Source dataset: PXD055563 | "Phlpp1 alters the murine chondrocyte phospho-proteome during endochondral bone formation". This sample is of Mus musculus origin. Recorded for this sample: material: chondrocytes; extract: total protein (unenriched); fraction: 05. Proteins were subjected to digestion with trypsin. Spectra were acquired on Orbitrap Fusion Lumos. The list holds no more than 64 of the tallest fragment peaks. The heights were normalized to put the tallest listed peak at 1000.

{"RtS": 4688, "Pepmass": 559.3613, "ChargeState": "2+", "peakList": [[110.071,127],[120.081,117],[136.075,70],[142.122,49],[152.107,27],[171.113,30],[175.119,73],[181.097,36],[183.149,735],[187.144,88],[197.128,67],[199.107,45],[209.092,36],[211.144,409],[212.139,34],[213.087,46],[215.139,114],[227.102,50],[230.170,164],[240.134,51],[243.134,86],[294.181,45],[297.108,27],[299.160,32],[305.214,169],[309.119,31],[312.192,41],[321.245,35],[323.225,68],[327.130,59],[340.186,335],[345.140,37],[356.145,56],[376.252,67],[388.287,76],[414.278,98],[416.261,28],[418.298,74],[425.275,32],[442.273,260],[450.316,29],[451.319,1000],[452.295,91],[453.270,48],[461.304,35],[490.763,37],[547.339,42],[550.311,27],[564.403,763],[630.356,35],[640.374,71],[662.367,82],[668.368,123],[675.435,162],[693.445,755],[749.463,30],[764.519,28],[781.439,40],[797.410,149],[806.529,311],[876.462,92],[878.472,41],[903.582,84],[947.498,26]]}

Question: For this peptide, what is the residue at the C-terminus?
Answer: Lysine [K].

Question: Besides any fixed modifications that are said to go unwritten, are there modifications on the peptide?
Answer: Yes. Mods: a TMTpro tag on K7.

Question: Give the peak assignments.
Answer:
451.32 y1
564.40 y2
693.45 y3
806.53 y4
903.58 y5
452.30 y5++
215.14 b2
312.19 b3
425.28 b4
675.44 y3-H2O
197.13 b2-H2O
294.18 b3-H2O
187.14 a2
171.11 int TP-CO
181.10 int TP-H2O
183.15 int PL-CO
199.11 int TP
211.14 int PL
243.13 int LE
340.19 int PLE
453.27 int PLEL
305.21 cleaved tag

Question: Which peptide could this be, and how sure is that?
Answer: LTPLELK(tmtpro)
Probability correct: 0.98
Alternatives: none close

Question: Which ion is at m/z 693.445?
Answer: m/z 693.445 is due to y3, that is, the last 3 residues (ELK), charge 1+.